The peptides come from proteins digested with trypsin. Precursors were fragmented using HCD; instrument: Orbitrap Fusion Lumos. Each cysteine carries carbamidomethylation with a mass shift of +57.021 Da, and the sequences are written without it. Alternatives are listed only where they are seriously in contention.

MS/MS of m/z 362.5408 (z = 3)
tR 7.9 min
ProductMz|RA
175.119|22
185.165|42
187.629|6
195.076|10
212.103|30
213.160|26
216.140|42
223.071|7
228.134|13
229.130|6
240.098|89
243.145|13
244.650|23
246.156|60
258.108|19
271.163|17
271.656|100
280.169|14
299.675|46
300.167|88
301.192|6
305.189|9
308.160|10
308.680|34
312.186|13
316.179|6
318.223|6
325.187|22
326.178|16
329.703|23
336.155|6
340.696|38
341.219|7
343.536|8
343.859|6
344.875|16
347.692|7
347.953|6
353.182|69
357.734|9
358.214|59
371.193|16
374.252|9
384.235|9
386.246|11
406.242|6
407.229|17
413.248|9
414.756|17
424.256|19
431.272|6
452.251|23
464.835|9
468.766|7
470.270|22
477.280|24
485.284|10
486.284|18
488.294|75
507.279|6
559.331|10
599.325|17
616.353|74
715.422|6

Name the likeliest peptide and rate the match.
EQLVQK[+114.0429]AR
Confidence: near certain, 99%
Next best: -

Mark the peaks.
175.119 -> y1, 185.165 -> int LV-28, 213.160 -> int LV, 228.134 -> int VQ, 229.130 -> y2-17, 240.098 -> b2-18, 244.650 -> y3^2+, 246.156 -> y2, 258.108 -> b2, 300.167 -> y4-17^2+, 308.680 -> y4^2+, 341.219 -> int QLV, 353.182 -> b3-18, 358.214 -> y5^2+, 371.193 -> b3, 406.242 -> y6-17^2+, 414.756 -> y6^2+, 452.251 -> b4-18, 470.270 -> int VQK[+114.0429], 488.294 -> y3, 599.325 -> y4-17, 616.353 -> y4, 715.422 -> y5

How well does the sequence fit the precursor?
The theoretical value, m/z 362.5402, yields a relative error of +1.5 ppm.

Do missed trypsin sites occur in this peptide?
None.

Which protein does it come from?
14-3-3 protein gamma (YWHAG, P61981), residues 5 to 12.